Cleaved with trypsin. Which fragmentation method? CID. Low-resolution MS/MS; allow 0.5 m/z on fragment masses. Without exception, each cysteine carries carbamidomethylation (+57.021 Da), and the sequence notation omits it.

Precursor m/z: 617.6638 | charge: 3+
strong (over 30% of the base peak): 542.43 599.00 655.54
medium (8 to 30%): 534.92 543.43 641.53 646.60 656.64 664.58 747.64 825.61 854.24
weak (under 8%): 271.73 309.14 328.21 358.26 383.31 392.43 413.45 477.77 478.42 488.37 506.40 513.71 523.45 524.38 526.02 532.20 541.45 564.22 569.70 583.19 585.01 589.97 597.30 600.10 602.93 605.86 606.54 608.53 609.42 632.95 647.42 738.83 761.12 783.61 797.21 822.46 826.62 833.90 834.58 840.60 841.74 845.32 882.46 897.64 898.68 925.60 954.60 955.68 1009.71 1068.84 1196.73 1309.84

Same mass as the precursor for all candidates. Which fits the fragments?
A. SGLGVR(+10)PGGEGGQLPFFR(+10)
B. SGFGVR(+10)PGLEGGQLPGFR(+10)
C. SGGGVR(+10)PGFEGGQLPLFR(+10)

Best fit: C
Matched b and y ions stand at 4 for A, 7 for B and 27 for C.

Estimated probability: 0.99
Peaks accounted for: 542.43 is y(4), 271.73 is y(4)++, 655.54 is y(5), 783.61 is y(6), 840.60 is y(7), 897.64 is y(8), 664.58 is y(12)++, 747.64 is y(13)++, 797.21 is y(14)++, 854.24 is y(16)++, 882.46 is y(17)++, 358.26 is b(5), 524.38 is b(6), 954.60 is b(10), 477.77 is b(10)++, 534.92 is b(12)++, 599.00 is b(13)++, 833.90 is b(17)++, 589.97 is b(13)-H2O++, 646.60 is b(14)-H2O++, 825.61 is b(9) or y(15)++, 543.43 is y(4) iso1, 656.64 is y(5) iso1, 841.74 is y(7) iso1, 898.68 is y(8) iso1, 955.68 is b(10) iso1